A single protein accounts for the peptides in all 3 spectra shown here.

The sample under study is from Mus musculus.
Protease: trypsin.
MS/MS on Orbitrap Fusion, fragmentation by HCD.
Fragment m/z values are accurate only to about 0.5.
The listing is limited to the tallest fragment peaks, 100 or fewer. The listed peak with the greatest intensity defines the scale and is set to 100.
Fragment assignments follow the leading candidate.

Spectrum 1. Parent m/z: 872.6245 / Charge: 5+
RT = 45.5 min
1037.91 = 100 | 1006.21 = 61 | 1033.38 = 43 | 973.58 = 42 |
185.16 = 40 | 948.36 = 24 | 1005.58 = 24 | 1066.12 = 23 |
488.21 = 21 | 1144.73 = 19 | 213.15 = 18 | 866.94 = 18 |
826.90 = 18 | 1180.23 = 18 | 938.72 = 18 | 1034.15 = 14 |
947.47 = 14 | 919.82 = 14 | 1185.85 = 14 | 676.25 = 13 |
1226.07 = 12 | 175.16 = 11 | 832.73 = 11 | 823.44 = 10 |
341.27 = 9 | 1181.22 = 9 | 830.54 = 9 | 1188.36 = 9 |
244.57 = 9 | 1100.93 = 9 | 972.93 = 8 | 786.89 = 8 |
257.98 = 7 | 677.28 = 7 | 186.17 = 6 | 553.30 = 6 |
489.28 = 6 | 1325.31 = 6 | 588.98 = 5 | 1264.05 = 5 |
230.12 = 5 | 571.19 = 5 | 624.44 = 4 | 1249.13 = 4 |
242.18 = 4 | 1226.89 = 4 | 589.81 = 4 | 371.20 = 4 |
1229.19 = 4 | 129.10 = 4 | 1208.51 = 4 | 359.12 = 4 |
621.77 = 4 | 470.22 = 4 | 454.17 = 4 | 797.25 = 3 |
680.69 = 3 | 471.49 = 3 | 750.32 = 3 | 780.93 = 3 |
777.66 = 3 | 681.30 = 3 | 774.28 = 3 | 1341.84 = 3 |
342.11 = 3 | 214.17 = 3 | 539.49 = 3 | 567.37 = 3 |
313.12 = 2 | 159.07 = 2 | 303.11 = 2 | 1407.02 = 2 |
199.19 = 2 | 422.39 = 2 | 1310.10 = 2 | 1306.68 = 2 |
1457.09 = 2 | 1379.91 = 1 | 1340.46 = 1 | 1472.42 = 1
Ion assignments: y(1) +R = 175.16 | y(4) +PTD = 488.21 | y(4)^2+ = 244.57 | y(6) +ST = 676.25 | y(9) +AAE = 947.47 | y(21)^2+ = 1100.93 | y(22)^2+ +S = 1144.73 | y(23)^2+ +A = 1180.23 | y(24)^3+ +H = 832.73 | y(26)^2+ +SV = 1341.84 | y(27)^3+ +M = 938.72 | y(33)^3+ = 1188.36 | y(34)^3+ +L = 1226.07 | b(2) +VL = 213.15 | b(3) +Q = 341.27 | b(33)^3+ = 1185.85 | b(5)-18 = 553.30 | a(2) = 185.16 | b(23)^3+ or b(14)-18^2+ = 830.54 | y(4) isotope = 489.28 | y(6) isotope = 677.28
Interpretation: VLQETILVEERHVMSVHASGDASHTARDEVDAAESTPTDR, 99%

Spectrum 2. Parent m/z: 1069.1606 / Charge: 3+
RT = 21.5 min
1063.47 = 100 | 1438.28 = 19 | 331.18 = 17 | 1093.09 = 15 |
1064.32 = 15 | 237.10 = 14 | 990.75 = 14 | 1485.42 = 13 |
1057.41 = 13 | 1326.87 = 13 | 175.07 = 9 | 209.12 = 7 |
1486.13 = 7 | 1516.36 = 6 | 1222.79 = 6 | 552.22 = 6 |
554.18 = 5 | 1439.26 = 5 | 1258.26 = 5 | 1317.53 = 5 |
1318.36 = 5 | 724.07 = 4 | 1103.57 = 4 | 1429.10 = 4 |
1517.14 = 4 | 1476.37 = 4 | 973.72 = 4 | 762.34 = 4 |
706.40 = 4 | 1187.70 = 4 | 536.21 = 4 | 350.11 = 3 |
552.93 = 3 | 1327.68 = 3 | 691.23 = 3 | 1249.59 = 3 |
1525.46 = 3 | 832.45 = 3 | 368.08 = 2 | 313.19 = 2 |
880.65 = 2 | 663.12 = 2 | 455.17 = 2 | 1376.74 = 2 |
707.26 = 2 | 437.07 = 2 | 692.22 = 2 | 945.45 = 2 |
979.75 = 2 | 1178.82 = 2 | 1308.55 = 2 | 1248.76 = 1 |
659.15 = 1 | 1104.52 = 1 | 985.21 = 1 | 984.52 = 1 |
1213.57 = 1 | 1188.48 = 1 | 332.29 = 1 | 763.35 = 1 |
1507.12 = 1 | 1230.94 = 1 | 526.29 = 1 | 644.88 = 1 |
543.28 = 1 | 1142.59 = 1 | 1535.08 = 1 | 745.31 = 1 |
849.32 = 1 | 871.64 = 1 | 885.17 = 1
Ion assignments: y(1) +R = 175.07 | y(2) +R = 331.18 | y(7) = 832.45 | y(10) +AAE = 1103.57 | y(10)^2+ = 552.22 | y(19)^2+ = 1057.41 | y(20)^2+ +A = 1093.09 | y(24)^2+ = 1258.26 | y(25)^2+ +H = 1326.87 | y(28)^2+ +MSV = 1485.42 | y(28)^3+ = 990.75 | b(2) +HV = 237.10 | b(3) +M = 368.08 | b(4) +S = 455.17 | b(5) +V = 554.18 | b(6) +H = 691.23 | b(7) +A = 762.34 | b(8) +S = 849.32 | b(23)^2+ = 1187.70 | b(28)^2+ = 1438.28 | b(29)^2+ +R = 1516.36 | y(2)-18 = 313.19 | b(3)-18 = 350.11 | b(4)-18 = 437.07 | b(5)-18 = 536.21 | b(28)-18^2+ = 1429.10 | a(2) = 209.12 | prec-18^3+ = 1063.47 | b(7) isotope = 763.35 | y(10) isotope = 1104.52
Interpretation: HVMSVHASGDASHTARDEVDAAESTPTDRR, 99%

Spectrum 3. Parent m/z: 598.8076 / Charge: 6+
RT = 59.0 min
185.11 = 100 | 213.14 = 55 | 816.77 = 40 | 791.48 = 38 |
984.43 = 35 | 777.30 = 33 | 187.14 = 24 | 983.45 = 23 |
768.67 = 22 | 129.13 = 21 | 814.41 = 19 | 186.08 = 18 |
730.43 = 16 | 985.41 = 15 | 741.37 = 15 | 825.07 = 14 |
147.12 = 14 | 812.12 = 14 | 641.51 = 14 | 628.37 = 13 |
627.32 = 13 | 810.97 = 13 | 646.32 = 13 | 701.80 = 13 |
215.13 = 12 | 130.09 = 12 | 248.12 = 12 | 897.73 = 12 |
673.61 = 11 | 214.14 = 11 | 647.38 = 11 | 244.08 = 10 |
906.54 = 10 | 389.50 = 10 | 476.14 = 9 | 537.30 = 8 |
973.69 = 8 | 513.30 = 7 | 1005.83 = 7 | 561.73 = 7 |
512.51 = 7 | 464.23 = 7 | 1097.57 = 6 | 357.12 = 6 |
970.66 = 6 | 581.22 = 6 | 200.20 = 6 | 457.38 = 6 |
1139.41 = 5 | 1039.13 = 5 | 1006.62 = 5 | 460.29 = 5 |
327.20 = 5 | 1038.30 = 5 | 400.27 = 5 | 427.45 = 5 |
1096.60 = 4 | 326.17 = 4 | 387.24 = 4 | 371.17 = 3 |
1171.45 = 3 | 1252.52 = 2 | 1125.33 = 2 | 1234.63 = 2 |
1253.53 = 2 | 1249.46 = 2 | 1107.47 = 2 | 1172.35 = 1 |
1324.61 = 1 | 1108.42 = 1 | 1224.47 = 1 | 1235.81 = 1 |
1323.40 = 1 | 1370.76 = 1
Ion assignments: y(1) +K = 147.12 | y(2) +T = 248.12 | y(7) = 777.30 | y(7)^2+ = 389.50 | y(10) +EQH = 1171.45 | y(12) +AK = 1370.76 | y(14)^2+ +KE = 814.41 | y(16)^2+ +AI = 906.54 | y(17)^2+ +Q = 970.66 | y(26)^3+ = 973.69 | b(2) +IV = 213.14 | b(3) +I = 326.17 | b(4) +T = 427.45 | b(16)^2+ = 825.07 | y(1)-18 = 129.13 | b(6)-18 = 581.22 | a(2) = 185.11 | y(24)^3+ or y(16)-18^2+ = 897.73 | y(10) isotope = 1172.35
Interpretation: IVITGDADIDHDQALAQAIKEAKEQHPDMSVTK, 99%

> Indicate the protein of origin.
Band 4.1-like protein 3 (Epb41l3, Q9WV92).

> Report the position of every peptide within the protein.
VLQETILVEERHVMSVHASGDASHTARDEVDAAESTPTDR (690-729), HVMSVHASGDASHTARDEVDAAESTPTDRR (701-730), IVITGDADIDHDQALAQAIKEAKEQHPDMSVTK (881-913).

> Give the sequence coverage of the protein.
74 of 929 residues covered (8%).